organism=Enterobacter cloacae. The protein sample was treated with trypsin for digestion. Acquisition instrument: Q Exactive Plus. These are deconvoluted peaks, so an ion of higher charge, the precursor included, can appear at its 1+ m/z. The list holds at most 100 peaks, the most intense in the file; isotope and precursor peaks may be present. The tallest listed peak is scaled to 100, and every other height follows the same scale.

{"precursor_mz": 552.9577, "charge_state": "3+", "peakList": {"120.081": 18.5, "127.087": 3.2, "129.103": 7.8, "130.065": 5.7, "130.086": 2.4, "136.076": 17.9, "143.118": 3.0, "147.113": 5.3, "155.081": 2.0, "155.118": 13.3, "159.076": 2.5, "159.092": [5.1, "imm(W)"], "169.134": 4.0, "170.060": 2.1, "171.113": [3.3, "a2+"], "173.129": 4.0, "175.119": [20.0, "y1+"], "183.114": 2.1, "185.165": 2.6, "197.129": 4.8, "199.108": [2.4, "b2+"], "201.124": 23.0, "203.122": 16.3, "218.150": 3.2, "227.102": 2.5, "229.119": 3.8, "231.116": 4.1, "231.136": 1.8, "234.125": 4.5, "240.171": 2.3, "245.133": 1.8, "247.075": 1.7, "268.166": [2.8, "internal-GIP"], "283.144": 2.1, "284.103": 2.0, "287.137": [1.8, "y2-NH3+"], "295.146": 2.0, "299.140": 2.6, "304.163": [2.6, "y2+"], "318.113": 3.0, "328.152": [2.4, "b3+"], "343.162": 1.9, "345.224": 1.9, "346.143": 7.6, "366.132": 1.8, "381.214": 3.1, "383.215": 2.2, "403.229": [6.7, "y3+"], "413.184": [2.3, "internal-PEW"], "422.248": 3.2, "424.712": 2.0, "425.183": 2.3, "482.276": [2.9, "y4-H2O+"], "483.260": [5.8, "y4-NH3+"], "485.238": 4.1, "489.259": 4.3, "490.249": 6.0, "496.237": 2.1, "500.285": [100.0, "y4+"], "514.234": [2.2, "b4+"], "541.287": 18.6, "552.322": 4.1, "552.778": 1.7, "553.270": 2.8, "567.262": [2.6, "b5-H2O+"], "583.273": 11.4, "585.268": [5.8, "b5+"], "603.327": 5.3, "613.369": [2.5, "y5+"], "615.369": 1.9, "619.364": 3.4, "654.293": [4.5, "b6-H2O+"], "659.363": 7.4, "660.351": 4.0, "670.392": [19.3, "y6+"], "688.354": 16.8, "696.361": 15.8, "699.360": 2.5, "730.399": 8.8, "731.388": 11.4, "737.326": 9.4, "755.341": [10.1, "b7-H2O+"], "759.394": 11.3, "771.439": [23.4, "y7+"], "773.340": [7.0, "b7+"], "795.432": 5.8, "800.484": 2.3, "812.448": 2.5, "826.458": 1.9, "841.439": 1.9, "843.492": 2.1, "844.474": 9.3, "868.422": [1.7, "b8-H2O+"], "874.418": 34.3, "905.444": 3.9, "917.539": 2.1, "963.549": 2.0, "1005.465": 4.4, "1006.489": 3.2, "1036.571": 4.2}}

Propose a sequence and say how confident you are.
TPEWASTITGIPVER
Assignment confidence: secure

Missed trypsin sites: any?
No site was missed.